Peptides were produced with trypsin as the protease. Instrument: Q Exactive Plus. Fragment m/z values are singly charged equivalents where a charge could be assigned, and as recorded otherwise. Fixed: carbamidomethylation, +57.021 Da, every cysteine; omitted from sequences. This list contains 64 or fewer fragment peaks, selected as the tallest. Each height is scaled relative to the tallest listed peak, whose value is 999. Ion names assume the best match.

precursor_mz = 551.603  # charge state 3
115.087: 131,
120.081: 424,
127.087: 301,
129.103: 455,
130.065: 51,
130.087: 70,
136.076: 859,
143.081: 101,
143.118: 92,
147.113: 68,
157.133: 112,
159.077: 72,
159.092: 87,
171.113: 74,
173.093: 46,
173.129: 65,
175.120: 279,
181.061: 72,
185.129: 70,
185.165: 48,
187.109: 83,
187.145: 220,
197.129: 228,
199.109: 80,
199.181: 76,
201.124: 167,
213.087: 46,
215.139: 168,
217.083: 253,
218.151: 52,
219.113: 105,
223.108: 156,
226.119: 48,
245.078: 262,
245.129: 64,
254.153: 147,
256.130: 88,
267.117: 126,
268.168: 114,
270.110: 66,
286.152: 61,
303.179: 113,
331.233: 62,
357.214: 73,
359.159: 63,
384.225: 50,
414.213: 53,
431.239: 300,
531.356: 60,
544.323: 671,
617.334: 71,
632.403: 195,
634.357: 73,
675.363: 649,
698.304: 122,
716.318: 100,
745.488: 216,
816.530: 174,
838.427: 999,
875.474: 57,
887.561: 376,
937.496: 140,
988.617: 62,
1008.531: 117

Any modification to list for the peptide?
No modification to report.

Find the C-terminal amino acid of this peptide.
Arginine, i.e. R.

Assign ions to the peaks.
ion	m/z
y1 +R	175.120
y2 +Q	303.179
y3 +Q	431.239
y4 +L	544.323
y5 +M	675.363
y6 +Y	838.427
y7 +V	937.496
y8 +A	1008.531
b2 +DE	245.078
b7	716.318
y2-17	286.152
y3-17	414.213
b7-18	698.304
a2	217.083
internal-LG-28	143.118
internal-GT	159.077
internal-LG	171.113
internal-GTEA	359.159
Y immonium	136.076

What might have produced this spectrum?
DELGTEAVYMLQQR
Assignment confidence: very high, 99%

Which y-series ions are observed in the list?
y1, y2, y3, y4, y5, y6, y7 and y8.

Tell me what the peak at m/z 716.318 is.
m/z 716.318, ion b7, the first 7 residues (DELGTEA), charge 1+.

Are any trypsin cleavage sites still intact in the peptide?
Count: 0.

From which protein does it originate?
LacI family DNA-binding transcriptional regulator (HWQ14_20290, A0A7H8UJZ1), residues 301 to 314 (other genes whose proteins hold it: 2).